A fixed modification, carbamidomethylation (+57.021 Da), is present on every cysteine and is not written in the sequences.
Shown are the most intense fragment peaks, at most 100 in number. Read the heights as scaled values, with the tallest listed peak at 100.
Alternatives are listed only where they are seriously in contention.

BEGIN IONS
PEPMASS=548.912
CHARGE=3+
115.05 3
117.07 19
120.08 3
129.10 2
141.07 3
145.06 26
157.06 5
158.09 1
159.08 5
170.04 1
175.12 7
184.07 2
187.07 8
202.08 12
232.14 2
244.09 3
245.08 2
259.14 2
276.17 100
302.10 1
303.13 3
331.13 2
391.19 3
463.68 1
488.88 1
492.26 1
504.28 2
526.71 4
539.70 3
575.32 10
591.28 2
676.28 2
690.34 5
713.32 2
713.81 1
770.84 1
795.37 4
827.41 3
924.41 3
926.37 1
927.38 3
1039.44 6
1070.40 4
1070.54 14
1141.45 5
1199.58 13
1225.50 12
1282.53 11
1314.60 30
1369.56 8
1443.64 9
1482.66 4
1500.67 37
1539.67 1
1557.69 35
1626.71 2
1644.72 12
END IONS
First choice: SGGEDESRHDALDTR 0.99
Chemical formula: C63H101N23O29
Calculated monoisotopic mass: 1643.7136 Da
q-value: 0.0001
Organism: Homo sapiens
Neutral mass: 1643.714 Da
Peak labels:
ion	m/z
int. GG	115.05
a2	117.07
b2	145.06
y1-NH3	158.09
int. GE-CO	159.08
y1	175.12
b3-H2O	184.07
int. GE	187.07
b3	202.08
int. GGE	244.09
int. ED	245.08
y2-NH3	259.14
y2	276.17
int. GED	302.10
a4	303.13
b4	331.13
y3	391.19
y8++	492.26
y4	504.28
b10-H2O++	526.71
y5	575.32
y10-H2O++	591.28
b13-H2O++	676.28
y6	690.34
y12-H2O++	713.32
y12-NH3++	713.81
y7	827.41
b10	1070.40
b11	1141.45
y10	1199.58
y11	1314.60
b13	1369.56
y12	1443.64
y13-H2O	1482.66
y13	1500.67
y14-H2O	1539.67
y14	1557.69
precursor	1644.72

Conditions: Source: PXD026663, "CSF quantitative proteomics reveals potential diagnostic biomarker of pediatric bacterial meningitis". Organism: Homo sapiens. CSF 50 ul, RapigestSF denaturation, DTT reduction, IAM alkylation, overnight trypsin digestion, desalting; nanoLC (EASY-nLC 1000) Q Exactive Plus, 120 min gradient, DDA HCD. Sample details: material: cerebrospinal fluid. The proteins had been digested by trypsin. Processing: isotope clusters collapsed and converted to charge 1; other peaks left as measured.